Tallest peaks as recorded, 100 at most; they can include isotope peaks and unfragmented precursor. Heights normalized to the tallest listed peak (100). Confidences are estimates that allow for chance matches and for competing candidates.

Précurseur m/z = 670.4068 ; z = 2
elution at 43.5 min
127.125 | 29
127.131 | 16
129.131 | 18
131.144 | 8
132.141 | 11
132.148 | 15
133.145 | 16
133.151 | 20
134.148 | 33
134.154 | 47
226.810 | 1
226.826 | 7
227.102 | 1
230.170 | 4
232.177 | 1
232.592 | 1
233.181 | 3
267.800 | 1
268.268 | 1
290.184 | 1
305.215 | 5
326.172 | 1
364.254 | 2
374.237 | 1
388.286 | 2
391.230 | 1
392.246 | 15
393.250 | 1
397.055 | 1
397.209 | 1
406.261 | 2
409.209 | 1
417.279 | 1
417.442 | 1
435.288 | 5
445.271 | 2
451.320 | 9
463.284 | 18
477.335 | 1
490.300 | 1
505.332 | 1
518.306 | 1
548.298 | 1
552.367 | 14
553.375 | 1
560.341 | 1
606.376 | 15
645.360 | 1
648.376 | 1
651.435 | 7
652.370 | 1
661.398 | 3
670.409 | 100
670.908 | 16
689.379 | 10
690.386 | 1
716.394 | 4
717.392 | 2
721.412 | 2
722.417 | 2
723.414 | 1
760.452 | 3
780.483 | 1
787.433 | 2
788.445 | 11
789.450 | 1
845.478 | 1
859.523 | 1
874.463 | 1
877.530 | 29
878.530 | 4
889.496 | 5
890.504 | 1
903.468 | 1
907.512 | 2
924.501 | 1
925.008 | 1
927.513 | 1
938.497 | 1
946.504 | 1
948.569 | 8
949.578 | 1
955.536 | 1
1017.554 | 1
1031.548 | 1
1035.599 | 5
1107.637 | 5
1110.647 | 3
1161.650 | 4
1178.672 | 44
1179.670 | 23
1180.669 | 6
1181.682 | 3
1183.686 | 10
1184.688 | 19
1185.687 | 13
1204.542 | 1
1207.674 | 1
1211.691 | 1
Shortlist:
* [TMTpro]-SAPEVTK[TMTpro] (99%)
Modifications: a TMTpro tag on the N-terminus and a TMTpro tag on K7
Bond coverage: 6 of 6
Source protein: Putative phosphate regulon protein (Bd2761, Q6MJL4)
Species: Bdellovibrio bacteriovorus
Precursor neutral mass: 1338.799 Da
Annotated peaks: 127.125 is tag reporter | 127.131 is tag reporter | 129.131 is tag reporter | 131.144 is tag reporter | 132.141 is tag reporter | 132.148 is tag reporter | 133.145 is tag reporter | 133.151 is tag reporter | 134.148 is tag reporter | 134.154 is tag reporter | 227.102 is internal-PE | 305.215 is cleaved tag | 326.172 is internal-PEV | 364.254 is a1 | 392.246 is b1 | 393.250 is b1 isotope | 397.209 is internal-APEV | 435.288 is a2 | 445.271 is b2-H2O | 451.320 is y1 | 463.284 is b2 | 552.367 is y2 | 553.375 is y2 isotope | 560.341 is b3 | 651.435 is y3 | 661.398 is p-H2O++ | 670.409 is p++ | 670.908 is p++ isotope | 689.379 is b4 | 690.386 is b4 isotope | 760.452 is a5 | 780.483 is y4 | 788.445 is b5 | 789.450 is b5 isotope | 859.523 is y5-H2O | 877.530 is y5 | 878.530 is y5 isotope | 889.496 is b6 | 890.504 is b6 isotope | 948.569 is y6 | 949.578 is y6 isotope

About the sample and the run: Organism: Bdellovibrio bacteriovorus HD100. Sample conditions: strain: HD100 and K-12 MG1655; material: cell pellet; genotype: wild type; medium: Ca/HEPES buffer. Protease: trypsin. Tandem mass spectra were obtained on Orbitrap Fusion Lumos.